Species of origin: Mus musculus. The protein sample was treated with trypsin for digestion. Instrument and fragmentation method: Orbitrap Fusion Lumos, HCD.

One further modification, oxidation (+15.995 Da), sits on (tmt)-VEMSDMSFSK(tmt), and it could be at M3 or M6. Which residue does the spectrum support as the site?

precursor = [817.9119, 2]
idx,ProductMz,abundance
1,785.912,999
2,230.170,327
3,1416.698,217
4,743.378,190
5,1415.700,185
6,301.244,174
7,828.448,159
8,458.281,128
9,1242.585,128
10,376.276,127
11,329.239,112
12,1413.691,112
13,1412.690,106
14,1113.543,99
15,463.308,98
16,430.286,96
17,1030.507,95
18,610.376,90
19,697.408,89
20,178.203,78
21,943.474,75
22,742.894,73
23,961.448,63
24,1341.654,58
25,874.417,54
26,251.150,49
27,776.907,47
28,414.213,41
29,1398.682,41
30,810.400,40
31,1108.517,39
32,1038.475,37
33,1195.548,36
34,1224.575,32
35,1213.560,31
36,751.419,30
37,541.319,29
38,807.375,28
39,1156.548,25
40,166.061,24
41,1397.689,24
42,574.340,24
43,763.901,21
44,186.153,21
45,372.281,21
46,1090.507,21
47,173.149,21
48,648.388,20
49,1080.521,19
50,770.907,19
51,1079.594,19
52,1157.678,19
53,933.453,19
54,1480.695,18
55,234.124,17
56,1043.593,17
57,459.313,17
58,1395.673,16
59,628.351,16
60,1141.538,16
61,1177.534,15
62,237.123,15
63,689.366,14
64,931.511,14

Evidence: y5 at 828.448, y6 at 943.474 and y7 at 1030.507. Fits M3. Does not fit M6. The modified site is M3, giving (tmt)-VEM(ox)SDMSFSK(tmt).

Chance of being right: 99%
Marked peaks:
* 230.170 = whole tag
* 301.244 = a1
* 329.239 = b1
* 376.276 = y1
* 430.286 = a2
* 458.281 = b2
* 463.308 = y2
* 541.319 = b3-64
* 610.376 = y3
* 628.351 = b4-64
* 697.408 = y4
* 743.378 = b5-64
* 785.912 = precursor-64^2
* 807.375 = b5
* 828.448 = y5
* 874.417 = b6-64
* 943.474 = y6
* 961.448 = b7-64
* 1030.507 = y7
* 1108.517 = b8-64
* 1113.543 = y8-64
* 1177.534 = y8
* 1195.548 = b9-64
* 1242.585 = y9-64